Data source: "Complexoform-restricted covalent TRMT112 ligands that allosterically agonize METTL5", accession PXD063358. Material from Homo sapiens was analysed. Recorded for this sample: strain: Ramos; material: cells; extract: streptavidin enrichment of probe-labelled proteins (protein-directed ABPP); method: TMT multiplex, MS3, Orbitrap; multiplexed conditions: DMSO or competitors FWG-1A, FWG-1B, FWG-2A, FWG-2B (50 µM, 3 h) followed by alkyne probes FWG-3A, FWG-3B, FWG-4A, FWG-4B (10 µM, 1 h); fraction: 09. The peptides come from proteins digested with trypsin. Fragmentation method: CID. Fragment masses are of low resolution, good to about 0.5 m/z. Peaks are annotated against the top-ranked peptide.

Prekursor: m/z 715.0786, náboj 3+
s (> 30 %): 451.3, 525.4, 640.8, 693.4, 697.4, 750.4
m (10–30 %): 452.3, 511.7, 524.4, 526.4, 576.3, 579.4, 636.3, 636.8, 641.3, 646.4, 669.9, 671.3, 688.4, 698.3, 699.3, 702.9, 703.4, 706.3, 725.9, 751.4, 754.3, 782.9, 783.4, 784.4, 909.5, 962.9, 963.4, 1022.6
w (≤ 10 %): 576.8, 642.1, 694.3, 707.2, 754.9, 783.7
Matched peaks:
y(1) +K(tmtpro): 451.3
y(2) +Q: 579.4
y(3) +G: 636.3
y(4) +G: 693.4
y(5) +G: 750.4
b(5): 909.5
b(6) +L: 1022.6
b(7)^2+ +E: 576.3
b(8)^2+ +E: 640.8
b(9)^2+ +I: 697.4
b(10)^2+ +G: 725.9
b(11)^2+ +G: 754.3
b(12)^2+ +G: 782.9
b(9)-H2O^2+: 688.4
y(1) iso1: 452.3
y(4) iso1: 694.3
y(5) iso1: 751.4
Potential peptides:
1. (tmtpro)-YTLNILEEIGGGQK(tmtpro) (0.99)
Error: -2.0 ppm | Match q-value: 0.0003 | Organism: Homo sapiens | Neutral mass: 2142.214 Da | Order not shown by the fragments: Y1-I5